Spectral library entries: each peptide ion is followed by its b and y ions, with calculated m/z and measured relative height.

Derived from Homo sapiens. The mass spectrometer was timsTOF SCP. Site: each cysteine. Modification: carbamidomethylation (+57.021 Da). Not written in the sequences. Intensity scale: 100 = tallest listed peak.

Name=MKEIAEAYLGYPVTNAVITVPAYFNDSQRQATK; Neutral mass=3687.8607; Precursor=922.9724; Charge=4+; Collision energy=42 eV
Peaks
502.2694 51.0 = b4
553.7812 73.4 = b10++
573.3065 35.7 = b5
683.8392 100.0 = b12++
702.3491 55.2 = b6
733.3734 37.8 = b13++
763.3734 72.0 = y13++
773.3862 41.3 = b7
812.9075 95.1 = y14++
818.4479 41.3 = y7
863.4314 69.9 = y15++
876.4373 73.4 = b16++
919.9734 69.9 = y16++
936.4495 36.4 = b8
969.5076 39.2 = y17++
1005.0262 70.6 = y18++
1106.5551 44.1 = b10
1112.5715 67.1 = y20++
1210.6321 64.4 = y22++
1269.6184 22.4 = b11
1428.6866 6.3 = y12
1525.7394 33.6 = y13

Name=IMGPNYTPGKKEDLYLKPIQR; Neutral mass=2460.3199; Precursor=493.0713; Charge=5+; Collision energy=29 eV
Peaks
245.1318 49.0 = b2
302.1533 70.9 = b3
303.1775 38.1 = y2
321.2083 100.0 = y5++
416.2616 31.0 = y3
513.2490 43.2 = b5
513.3143 90.3 = y4
573.3375 74.2 = y9++
641.4093 87.7 = y5
676.3123 38.7 = b6
701.9062 92.9 = y11++
754.4934 49.0 = y6
842.9908 51.6 = y14++
917.5567 26.4 = y7
1030.6407 63.9 = y8

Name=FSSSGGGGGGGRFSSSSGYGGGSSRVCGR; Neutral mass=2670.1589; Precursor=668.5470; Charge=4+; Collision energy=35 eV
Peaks
235.1077 81.9 = b2
409.1718 32.9 = b4
496.7382 85.2 = y10++
578.2698 72.9 = y11++
606.7806 100.0 = y12++
650.2966 70.3 = y13++
737.3286 79.3 = y15++
854.3788 69.7 = y17++
932.4294 50.3 = y18++

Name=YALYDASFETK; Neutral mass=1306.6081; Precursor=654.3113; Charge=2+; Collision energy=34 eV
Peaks
235.1077 66.0 = b2
248.1605 49.7 = y2
348.1918 100.0 = b3
377.2031 29.3 = y3
511.2551 60.7 = b4
524.2715 36.1 = y4
611.3035 84.8 = y5
626.2820 34.5 = b5
682.3406 77.5 = y6
697.3192 29.3 = b6
797.3676 70.7 = y7
960.4309 87.9 = y8
1073.5150 64.4 = y9
1144.5521 31.4 = y10

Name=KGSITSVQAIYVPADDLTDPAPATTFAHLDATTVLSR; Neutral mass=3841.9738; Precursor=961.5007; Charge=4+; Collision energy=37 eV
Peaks
386.2398 22.5 = b4
436.7455 72.5 = b9++
474.3035 28.4 = y4
493.2875 100.0 = b10++
556.8066 34.2 = y10++
574.8192 85.7 = b11++
624.3533 23.4 = b12++
672.8797 26.0 = b13++
673.3879 33.6 = b7
747.4359 12.3 = y7
765.9117 30.4 = b15++
766.9070 29.2 = y14++
801.4465 20.2 = b8
823.4252 33.6 = b16++
850.9520 21.9 = y16++
862.4629 17.0 = y8
872.4836 9.9 = b9
879.9673 45.9 = b17++
886.4705 39.5 = y17++
930.4911 23.1 = b18++
934.9969 37.4 = y18++
975.5469 11.4 = y9
985.5677 50.0 = b10
988.0046 23.1 = b19++
992.5104 17.5 = y19++
1036.5310 29.5 = b20++
1043.0342 31.6 = y20++
1099.5762 26.0 = y21++
1148.6310 25.1 = b11
1157.0897 21.6 = y22++
1214.6031 17.8 = y23++
1247.6995 31.0 = b12
1250.1217 31.0 = y24++
1298.6481 17.0 = y25++

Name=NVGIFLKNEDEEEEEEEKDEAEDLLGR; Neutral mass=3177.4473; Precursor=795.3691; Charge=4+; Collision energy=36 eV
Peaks
271.1401 50.4 = b3
345.2245 59.1 = y3
384.2242 86.1 = b4
458.3085 60.9 = y4
531.2925 72.2 = b5
573.2935 86.1 = y10++
573.3355 9.6 = y5
637.8148 89.6 = y11++
766.8574 80.9 = y13++
773.4152 62.6 = y7
823.8809 80.9 = b14++
895.9000 83.5 = y15++
902.4578 47.8 = y8
952.9235 89.6 = b16++
1017.4448 100.0 = b17++
1082.4561 64.4 = y18++
1203.9988 58.3 = y20++
1268.0463 83.5 = y21++